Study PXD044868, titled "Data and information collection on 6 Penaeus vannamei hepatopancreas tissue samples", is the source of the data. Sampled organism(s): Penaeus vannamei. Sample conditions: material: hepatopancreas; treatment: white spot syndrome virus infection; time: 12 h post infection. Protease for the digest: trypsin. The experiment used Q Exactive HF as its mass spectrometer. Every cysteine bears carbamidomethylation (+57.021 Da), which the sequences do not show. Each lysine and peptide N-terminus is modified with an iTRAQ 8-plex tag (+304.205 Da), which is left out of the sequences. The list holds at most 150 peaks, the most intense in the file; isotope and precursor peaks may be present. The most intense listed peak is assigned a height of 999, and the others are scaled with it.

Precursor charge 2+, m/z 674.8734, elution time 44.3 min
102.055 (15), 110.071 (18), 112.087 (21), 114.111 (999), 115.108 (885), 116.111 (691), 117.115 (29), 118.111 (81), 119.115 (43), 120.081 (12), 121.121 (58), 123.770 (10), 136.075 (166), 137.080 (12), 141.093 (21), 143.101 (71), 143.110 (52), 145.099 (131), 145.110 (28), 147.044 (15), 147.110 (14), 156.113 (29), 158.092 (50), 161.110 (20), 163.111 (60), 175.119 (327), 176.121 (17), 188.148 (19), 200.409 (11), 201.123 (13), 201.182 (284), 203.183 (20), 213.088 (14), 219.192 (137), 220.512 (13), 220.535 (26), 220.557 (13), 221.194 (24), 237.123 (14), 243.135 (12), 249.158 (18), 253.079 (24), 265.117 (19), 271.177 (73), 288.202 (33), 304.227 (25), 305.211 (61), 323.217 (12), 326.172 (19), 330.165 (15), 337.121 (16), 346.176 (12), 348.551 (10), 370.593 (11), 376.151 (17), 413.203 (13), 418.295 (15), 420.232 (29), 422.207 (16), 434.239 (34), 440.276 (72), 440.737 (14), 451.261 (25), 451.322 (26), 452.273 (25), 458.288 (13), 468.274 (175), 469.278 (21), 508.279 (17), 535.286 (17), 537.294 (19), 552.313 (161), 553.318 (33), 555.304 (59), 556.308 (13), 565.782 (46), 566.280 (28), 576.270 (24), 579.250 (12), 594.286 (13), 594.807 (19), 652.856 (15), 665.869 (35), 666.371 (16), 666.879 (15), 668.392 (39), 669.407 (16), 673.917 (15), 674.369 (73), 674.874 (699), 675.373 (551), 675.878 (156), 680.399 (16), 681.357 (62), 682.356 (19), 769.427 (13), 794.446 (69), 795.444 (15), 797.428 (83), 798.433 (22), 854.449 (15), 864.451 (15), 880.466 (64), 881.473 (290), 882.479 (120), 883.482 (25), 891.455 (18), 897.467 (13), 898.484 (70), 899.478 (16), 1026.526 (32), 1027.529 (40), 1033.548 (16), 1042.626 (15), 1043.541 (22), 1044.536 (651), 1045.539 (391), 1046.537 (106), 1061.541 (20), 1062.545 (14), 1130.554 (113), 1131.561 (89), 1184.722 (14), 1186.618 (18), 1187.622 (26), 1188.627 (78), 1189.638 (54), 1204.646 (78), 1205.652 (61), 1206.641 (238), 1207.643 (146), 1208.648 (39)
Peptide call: YSLETYLR
ID confidence: firm, 99%
Modifications: only the fixed ones
Formula: C55[13C]7H97N14[15N]O18
Calculated monoisotopic mass: 1347.7341 Da
Cleavages seen: 7 of 7
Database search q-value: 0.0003
Species: Penaeus vannamei
Order not fixed by the main ion series: none
Fragment matches: 102.055: Imm-E, 112.087: Imm-R-NH3, 114.111: tag reporter, 115.108: tag reporter, 116.111: tag reporter, 117.115: tag reporter, 118.111: tag reporter, 119.115: tag reporter, 121.121: tag reporter, 136.075: Imm-Y, 137.080: Imm-Y M+1, 158.092: y1-NH3, 175.119: y1, 176.121: y1 M+1, 271.177: y2-NH3, 288.202: y2, 305.211: whole tag, 330.165: int. SLE, 434.239: y3-NH3, 440.276: a1, 451.261: y3, 468.274: b1, 469.278: b1 M+1, 535.286: y4-NH3, 537.294: b2-H2O, 552.313: y4, 553.318: y4 M+1, 555.304: b2, 556.308: b2 M+1, 665.869: p-H2O^2, 666.371: p-H2O^2 M+1, 666.879: p-H2O^2 M+2, 668.392: b3, 674.874: p^2, 675.373: p^2 M+1, 675.878: p^2 M+2, 681.357: y5, 682.356: y5 M+1, 794.446: y6, 795.444: y6 M+1, 797.428: b4, 798.433: b4 M+1, 864.451: y7-NH3, 880.466: b5-H2O, 881.473: y7, 882.479: y7 M+1, 883.482: y7 M+2, 898.484: b5, 1033.548: a6, 1043.541: b6-H2O, 1061.541: b6, 1062.545: b6 M+1